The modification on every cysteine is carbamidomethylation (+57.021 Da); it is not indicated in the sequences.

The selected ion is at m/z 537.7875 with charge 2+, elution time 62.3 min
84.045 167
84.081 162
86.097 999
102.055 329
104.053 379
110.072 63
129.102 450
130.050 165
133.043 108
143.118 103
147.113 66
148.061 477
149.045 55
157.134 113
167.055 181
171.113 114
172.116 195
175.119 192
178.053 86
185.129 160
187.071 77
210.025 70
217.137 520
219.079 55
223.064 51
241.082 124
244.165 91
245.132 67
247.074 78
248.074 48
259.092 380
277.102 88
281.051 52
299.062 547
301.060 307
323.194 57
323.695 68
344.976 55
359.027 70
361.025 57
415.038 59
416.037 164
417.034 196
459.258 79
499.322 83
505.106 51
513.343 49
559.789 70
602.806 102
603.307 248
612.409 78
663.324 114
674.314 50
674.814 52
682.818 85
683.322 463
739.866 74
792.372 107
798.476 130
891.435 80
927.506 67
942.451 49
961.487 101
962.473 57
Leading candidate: IGTKLVGEEE
ID confidence: very high, 99%
Modified residues: none | Elemental formula: C46H79N11O18 | Calculated mass: 1073.5605 Da | Precursor mass error: -0.0 ppm | Intensity explained: 35% | Neutral mass: 1073.560 Da
Assigned peaks:
84.045	Imm-E-H2O
84.081	Imm-K-NH3
86.097	Imm-L/I
102.055	Imm-E
130.050	y_1-H2O
143.118	a_2
148.061	y_1
171.113	b_2
244.165	a_3
259.092	y_2-H2O
277.102	y_2
513.343	b_5
612.409	b_6
798.476	b_8
927.506	b_9
961.487	y_9
Probably mixed in: IAVETMAGQR, charge 2, m/z 538.28; its peaks: y_1 175.119, b_2 185.129, y_6 663.324, y_7 792.372, y_8 891.435, y_9 962.473

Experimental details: Source species: Staphylococcus aureus. Cytoplasmic protein extracts from cells grown 6 h, trypsin digestion, label-free spectral count nanoLC-MS/MS (TripleTOF 5600 or Q Exactive), in triplicate. Conditions of this sample: material: cytoplasmic proteins; method: label-free nanoLC-MS/MS. Digestion was done with trypsin.